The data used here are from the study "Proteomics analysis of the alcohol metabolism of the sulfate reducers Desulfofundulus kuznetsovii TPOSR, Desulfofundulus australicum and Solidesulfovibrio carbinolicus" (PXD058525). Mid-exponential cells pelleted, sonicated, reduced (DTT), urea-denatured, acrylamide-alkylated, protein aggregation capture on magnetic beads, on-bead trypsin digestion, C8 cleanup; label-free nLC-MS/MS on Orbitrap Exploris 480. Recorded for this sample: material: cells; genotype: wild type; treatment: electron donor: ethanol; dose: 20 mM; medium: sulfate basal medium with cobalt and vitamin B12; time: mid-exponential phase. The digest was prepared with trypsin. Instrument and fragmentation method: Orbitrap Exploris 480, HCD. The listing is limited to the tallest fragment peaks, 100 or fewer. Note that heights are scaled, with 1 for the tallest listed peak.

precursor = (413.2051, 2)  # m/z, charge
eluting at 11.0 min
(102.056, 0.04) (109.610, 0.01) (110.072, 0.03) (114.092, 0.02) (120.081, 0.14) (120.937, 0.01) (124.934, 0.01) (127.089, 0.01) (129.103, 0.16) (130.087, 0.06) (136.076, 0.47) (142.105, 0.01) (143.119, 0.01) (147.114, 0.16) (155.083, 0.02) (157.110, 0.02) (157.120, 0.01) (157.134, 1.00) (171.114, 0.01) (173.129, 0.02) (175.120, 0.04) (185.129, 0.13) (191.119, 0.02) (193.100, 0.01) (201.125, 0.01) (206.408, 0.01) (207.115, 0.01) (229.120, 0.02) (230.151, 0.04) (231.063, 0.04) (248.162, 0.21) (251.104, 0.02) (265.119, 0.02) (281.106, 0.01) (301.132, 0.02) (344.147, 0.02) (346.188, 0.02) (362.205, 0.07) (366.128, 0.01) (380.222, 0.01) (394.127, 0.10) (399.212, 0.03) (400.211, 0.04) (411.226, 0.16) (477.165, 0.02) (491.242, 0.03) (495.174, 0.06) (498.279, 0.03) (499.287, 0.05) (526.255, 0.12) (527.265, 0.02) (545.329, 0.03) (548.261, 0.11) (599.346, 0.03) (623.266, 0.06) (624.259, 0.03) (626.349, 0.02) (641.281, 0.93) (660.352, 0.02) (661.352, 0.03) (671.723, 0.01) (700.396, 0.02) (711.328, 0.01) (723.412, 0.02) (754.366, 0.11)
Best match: AIDDYTK, near certain
Formula: C36H56N8O14 | Precursor mass error: +4.9 ppm | Share of listed intensity explained: 77% | Cleavages seen: 6 of 6 | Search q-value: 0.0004 | From protein: Peptidoglycan-binding protein (C3Y92_06160, A0A4P6HJ27) | Observed mass: 824.396 Da | Stretches of unproven order: none
Ions assigned: a2 (157.134), y5 (641.281), immonium Y (136.076), y2 (248.162), y1 (147.114), y3 (411.226), y1-H2O (129.103), b2 (185.129), y4 (526.255), y6 (754.366), DDY internal (394.127), y5-H2O (623.266), y1-NH3 (130.087), DDYT internal (495.174), DD internal (231.063), y2-H2O (230.151), y5-NH3 (624.259), YT internal (265.119), ID internal (229.120), IDD internal (344.147), ID-CO internal (201.125)